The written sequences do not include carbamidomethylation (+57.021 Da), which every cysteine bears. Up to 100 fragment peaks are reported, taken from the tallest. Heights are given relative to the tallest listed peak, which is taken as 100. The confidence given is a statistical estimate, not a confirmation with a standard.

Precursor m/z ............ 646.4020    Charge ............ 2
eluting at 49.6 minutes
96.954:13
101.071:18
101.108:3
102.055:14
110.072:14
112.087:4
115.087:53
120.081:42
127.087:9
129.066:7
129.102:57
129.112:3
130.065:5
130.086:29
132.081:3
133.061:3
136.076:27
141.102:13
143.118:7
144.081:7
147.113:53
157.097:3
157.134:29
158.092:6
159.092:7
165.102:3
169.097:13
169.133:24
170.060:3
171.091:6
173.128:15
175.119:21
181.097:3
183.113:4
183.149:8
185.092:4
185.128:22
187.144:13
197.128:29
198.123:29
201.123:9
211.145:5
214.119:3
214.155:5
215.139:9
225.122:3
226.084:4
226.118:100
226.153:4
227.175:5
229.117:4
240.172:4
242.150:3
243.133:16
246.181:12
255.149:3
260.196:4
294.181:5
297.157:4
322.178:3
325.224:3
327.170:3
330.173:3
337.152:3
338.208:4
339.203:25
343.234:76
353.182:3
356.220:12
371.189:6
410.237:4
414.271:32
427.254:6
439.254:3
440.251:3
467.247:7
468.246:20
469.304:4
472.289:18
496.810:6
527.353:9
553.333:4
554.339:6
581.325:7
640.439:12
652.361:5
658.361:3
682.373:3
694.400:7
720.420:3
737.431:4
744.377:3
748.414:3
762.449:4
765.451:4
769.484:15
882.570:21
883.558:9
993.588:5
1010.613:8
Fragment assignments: 101.071 immonium Q, 101.108 immonium K, 102.055 immonium E, 129.102 y1-H2O, 130.086 y1-NH3, 147.113 y1, 157.134 a2, 185.128 b2, 246.181 y2, 297.157 internal-APQ, 325.224 y3-H2O, 338.208 internal-LEI-H2O, 339.203 internal-PQL, 343.234 y3, 356.220 internal-LEI, 410.237 b4, 414.271 y4, 427.254 internal-EILA, 468.246 internal-PQLE, 469.304 internal-LEIL, 496.810 y9-H2O 2+, 527.353 y5, 554.339 y10 2+, 581.325 internal-PQLEI, 640.439 y6, 652.361 b6, 765.451 b7, 769.484 y7, 882.570 y8, 993.588 y9-NH3, 1010.613 y9
Proposed peptide: LAPQLEILAPVK - confident, 99%
Modified residues: none; Chemical formula: C61H106N14O16; Monoisotopic mass: 1290.7911 Da; Cleavages seen: 10 of 11; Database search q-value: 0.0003

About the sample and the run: The digest was prepared with trypsin. Which fragmentation method? HCD.